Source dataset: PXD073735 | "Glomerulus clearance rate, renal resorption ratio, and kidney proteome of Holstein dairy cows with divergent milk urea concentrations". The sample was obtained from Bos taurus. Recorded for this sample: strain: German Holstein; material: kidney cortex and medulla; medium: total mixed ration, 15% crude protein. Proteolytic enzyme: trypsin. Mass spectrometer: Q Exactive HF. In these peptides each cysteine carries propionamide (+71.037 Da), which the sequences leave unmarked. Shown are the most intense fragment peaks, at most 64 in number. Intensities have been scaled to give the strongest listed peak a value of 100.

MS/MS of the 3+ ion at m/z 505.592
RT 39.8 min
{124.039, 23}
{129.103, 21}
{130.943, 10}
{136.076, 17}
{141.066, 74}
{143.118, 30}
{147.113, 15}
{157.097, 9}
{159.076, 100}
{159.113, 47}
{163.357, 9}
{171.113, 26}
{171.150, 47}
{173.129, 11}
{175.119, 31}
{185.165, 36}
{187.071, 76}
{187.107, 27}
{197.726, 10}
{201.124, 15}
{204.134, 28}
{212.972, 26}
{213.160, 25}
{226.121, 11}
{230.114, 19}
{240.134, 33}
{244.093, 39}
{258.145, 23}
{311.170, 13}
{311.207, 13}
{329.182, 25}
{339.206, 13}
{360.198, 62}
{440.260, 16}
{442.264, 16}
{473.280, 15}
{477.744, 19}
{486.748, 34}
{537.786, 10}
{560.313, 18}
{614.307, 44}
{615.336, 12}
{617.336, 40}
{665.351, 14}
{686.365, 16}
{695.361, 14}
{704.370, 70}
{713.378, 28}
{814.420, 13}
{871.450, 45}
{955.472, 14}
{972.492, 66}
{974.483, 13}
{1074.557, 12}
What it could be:
  GEGLSVTGTVCHVGK (confidence 0.99)
PTMs: only the fixed ones
Theoretical neutral mass: 1513.7559 Da
Bond coverage: 10 of 14
Organism: Bos taurus
Fragment ions: 159.076: a2, 187.071: b2, 972.492: y9, 871.450: y8, 614.307: y5, 244.093: b3, 486.748: y9++, 240.134: internal GLS-H2O, 204.134: y2, 713.378: y6, 187.107: y2-NH3, 258.145: internal GLS, 129.103: y1-H2O, 477.744: y9-H2O++, 440.260: y4, 147.113: y1, 955.472: y9-NH3, 814.420: y7